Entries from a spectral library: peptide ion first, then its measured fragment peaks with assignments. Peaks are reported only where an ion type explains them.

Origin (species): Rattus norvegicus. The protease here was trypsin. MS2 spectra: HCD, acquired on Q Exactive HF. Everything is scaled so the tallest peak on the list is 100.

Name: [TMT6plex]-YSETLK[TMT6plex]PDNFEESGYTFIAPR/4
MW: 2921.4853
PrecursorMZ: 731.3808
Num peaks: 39
102.056 10 imm E
120.081 33 imm F
136.076 43 imm Y
175.119 15 y1
213.087 6 internal PD
221.129 8 internal TF-CO
230.171 30 tag ion
249.125 6 internal TF
255.146 10 y2-NH3
265.119 4 internal YT
272.171 14 y2
326.184 5 y3-NH3
327.132 11 internal PDN
343.211 25 y3
393.238 4 b1
456.295 32 y4
474.198 4 internal PDNF
581.851 4 b6-H2O^2
590.853 100 b6^2
603.359 32 y5
609.313 7 b3
696.893 23 b8^2
704.410 36 y6
710.366 7 b4
753.915 23 b9^2
805.441 4 b5-H2O
827.451 15 b10^2
867.473 12 y7
883.465 3 b11-NH3^2
891.965 22 b11^2
924.492 18 y8
956.488 15 b12^2
1000.013 5 b13^2
1011.530 21 y9
1019.522 10 b14-H2O^2
1028.516 20 b14^2
1140.573 9 y10
1151.583 5 b16-H2O^2
1152.062 4 b16-NH3^2
Confidence: 0.99

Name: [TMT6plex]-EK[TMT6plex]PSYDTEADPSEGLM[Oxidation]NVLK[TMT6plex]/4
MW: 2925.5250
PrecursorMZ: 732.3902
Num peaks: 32
102.055 4 imm E
136.076 5 imm Y
185.093 4 internal PS
230.171 14 tag ion
262.087 11 internal M[Oxidation]N
296.123 4 internal PSE-H2O
314.135 3 internal PSE
361.152 4 internal M[Oxidation]NV
371.156 8 internal ADPS
376.276 41 y1
489.360 100 y2
588.430 12 y3
589.827 13 b6^2
640.352 4 b7^2
696.358 4 b8-NH3^2
696.858 4 b8-NH3^2 iso1
697.365 4 b8-NH3^2 iso2
702.474 22 y4
704.872 11 b8^2
740.392 13 b9^2
788.901 5 b10-H2O^2
789.399 6 b10-NH3^2
797.906 87 b10^2
846.439 4 b11^2
849.512 6 y5
880.940 6 b12-H2O^2
889.949 9 b12^2
945.465 5 b13-H2O^2
954.471 12 b13^2
982.982 33 b14^2
1039.520 8 b15^2
1594.794 6 b10
Confidence: 0.99

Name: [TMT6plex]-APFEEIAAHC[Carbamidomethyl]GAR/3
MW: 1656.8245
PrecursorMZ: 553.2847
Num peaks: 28
102.056 49 imm E
110.072 64 imm H
112.087 5 imm R-NH3
120.081 9 imm F
175.119 28 y1
230.171 50 tag ion
285.166 15 y3-H2O
300.637 30 y5^2
301.208 28 b1
303.178 10 y3
336.157 7 y6^2
371.676 8 y7^2
372.176 9 internal EEI
428.217 6 y8^2
446.180 5 y4-NH3
463.208 39 y4
545.326 36 b3
600.271 40 y5
671.304 49 y6
674.374 51 b4
742.341 69 y7
775.422 9 a5
803.414 100 b5
855.427 16 y8
916.497 11 b6
984.462 7 y9
987.533 11 b7
1058.574 7 b8
Confidence: 0.99

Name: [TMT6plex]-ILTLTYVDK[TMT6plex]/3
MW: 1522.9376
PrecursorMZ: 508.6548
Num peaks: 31
136.076 100 imm Y
187.109 2 internal VD-CO
187.145 2 internal LT-CO
197.129 4 internal LT-H2O
215.103 2 internal VD
215.140 1 internal LT
230.171 18 tag ion
235.145 13 internal YV-CO
237.124 11 internal TY-CO
263.139 3 internal YV
265.119 5 internal TY
295.689 2 y3^2
315.259 4 a1
343.255 13 b1
376.276 57 y1
456.339 15 b2
473.298 2 y2-H2O
491.303 100 y2
529.398 1 a3
539.378 11 b3-H2O
557.387 40 b3
572.362 1 y3-H2O
590.372 49 y3
652.461 7 b4-H2O
670.472 27 b4
743.521 2 a5
771.519 33 b5
854.486 3 y5
906.584 2 a6
916.575 7 b6-H2O
934.582 5 b6
Confidence: 0.99

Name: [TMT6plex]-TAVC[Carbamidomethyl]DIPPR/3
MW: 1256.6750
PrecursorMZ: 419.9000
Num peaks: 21
112.087 5 imm R-NH3
133.043 33 imm C(cam)
158.092 7 y1-NH3
175.119 57 y1
185.116 12 y3^2
230.171 53 tag ion
255.145 8 y2-NH3
272.172 19 y2
331.219 12 b1
351.214 9 y3-H2O
369.225 100 y3
374.260 6 a2
384.242 4 b2-H2O
402.253 66 b2
473.331 14 a3
482.310 26 y4
501.326 55 b3
597.337 20 y5
661.355 5 b4
757.366 6 y6
776.382 59 b5
Confidence: 0.99